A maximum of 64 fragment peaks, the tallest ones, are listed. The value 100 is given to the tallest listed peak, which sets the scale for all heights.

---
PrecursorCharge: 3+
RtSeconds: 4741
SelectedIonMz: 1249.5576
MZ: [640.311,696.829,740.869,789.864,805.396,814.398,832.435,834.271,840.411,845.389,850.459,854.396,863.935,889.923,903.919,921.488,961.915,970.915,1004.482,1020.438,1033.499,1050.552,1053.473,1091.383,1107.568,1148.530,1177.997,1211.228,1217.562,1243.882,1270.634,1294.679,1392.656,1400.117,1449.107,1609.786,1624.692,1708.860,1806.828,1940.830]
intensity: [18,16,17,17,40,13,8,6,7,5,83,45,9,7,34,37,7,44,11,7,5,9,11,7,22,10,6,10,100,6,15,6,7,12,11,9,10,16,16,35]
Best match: [+304.2071]-LRS[+79.9663]YEDMIGEEVPSDQY[+79.9663]YWAPLAQHER (moderate); alternatively [+304.2071]-LRS[+79.9663]YEDMIGEEVPSDQYY[+79.9663]WAPLAQHER (very low)
Positional isomers that this scan does not fully resolve.
Protein match: Catenin delta-1 (CTNND1, O60716)
Residues: 318-344
Neutral mass: 3745.651 Da
Ions assigned for the first candidate: y5 = 640.311, b8 2+ = 696.829, b10-H3PO4 2+ = 740.869, b10 2+ = 789.864, b11-H3PO4 2+ = 805.396, y7-H2O = 832.435, int(PSDQY[+79.9663]Y) = 834.271, b11-H2O 2+ = 845.389, y7 = 850.459, b12 2+ = 903.919, y8 = 921.488, y15-H2O 2+ = 961.915, y15 2+ = 970.915, b15-H3PO4 2+ = 1004.482, b5 = 1033.499, b6-H3PO4 = 1050.552, b15 2+ = 1053.473, y9 = 1107.568, b6 = 1148.530, y19 2+ = 1177.997, prec-NH3 3+ = 1243.882, y10 = 1270.634, b8-H3PO4 = 1294.679, b8 = 1392.656, b20-H3PO4 2+ = 1400.117, b20 2+ = 1449.107, b11-H3PO4 = 1609.786, y12-NH3 = 1624.692, b12-H3PO4 = 1708.860, b12 = 1806.828, y15 = 1940.830

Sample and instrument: Organism of origin: Homo sapiens. Urea lysis, trypsin digestion, phosphotyrosine immunoprecipitation or global IMAC enrichment after high-pH RP fractionation (12 fractions), TMTpro 16-plex labelling, nanoLC-MS/MS on Q Exactive HF-X with top-20 DDA. Sample details: strain: Cuto28 (ROS1 fusion lung adenocarcinoma cell line); material: cells. Proteins were subjected to digestion with trypsin.